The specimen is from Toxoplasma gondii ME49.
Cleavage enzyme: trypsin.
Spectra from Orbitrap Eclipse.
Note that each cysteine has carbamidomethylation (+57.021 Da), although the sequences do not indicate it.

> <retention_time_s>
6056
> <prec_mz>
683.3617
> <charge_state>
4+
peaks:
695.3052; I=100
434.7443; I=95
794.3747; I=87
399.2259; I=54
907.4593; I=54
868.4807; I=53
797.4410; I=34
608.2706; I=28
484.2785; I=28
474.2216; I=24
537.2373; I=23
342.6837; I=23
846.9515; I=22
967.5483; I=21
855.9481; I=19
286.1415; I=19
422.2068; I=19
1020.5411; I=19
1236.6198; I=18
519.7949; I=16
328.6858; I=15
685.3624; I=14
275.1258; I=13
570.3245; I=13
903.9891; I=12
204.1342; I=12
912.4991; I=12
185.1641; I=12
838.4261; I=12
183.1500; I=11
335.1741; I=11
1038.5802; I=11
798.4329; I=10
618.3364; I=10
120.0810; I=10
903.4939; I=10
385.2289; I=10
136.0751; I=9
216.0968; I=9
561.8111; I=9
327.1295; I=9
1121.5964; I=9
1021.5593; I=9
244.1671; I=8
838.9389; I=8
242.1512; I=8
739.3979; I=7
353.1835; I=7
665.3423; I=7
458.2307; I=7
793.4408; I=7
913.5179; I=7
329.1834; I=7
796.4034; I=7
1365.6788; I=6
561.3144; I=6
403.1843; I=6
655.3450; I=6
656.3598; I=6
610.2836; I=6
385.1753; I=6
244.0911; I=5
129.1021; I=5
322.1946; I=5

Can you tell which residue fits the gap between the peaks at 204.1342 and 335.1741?
The observed gap, 131.0399, agrees with the residue mass of methionine (M), 131.0405.

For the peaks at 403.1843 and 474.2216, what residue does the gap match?
The spacing comes out at 71.0373. That corresponds to alanine (A), residue mass 71.0371.

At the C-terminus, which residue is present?
K (lysine).

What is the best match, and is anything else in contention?
- HHQAPILAVATNLQDTLLVSADSMGK 99%

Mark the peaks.
204.1342  y2 +GK
335.1741  y3 +M
422.2068  y4 +S
537.2373  y5 +D
608.2706  y6 +A
695.3052  y7 +S
794.3747  y8 +V
907.4593  y9 +L
1020.5411  y10 +L
1121.5964  y11 +T
1236.6198  y12 +D
796.4034  y15^2 +NLQ
275.1258  b2 +HH
403.1843  b3 +Q
474.2216  b4 +A
286.1415  b5^2 +P
342.6837  b6^2 +I
797.4410  b7 +L
399.2259  b7^2
868.4807  b8 +A
434.7443  b8^2
967.5483  b9 +V
484.2785  b9^2
1038.5802  b10 +A
519.7949  b10^2
570.3245  b11^2 +T
855.9481  b16^2
912.4991  b17^2 +L
129.1021  y1-H2O
838.4261  y16-NH3^2
385.1753  b3-H2O
1021.5593  b10-NH3
561.3144  b11-H2O^2
561.8111  b11-NH3^2
618.3364  b12-H2O^2
739.3979  b14-NH3^2
846.9515  b16-H2O^2
903.4939  b17-H2O^2
903.9891  b17-NH3^2
216.0968  internal TN
242.1512  internal LQ
244.0911  internal QD
329.1834  internal TNL

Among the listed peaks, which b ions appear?
b2, b3, b4, b5, b6, b7, b8, b9, b10, b11, b16 and b17.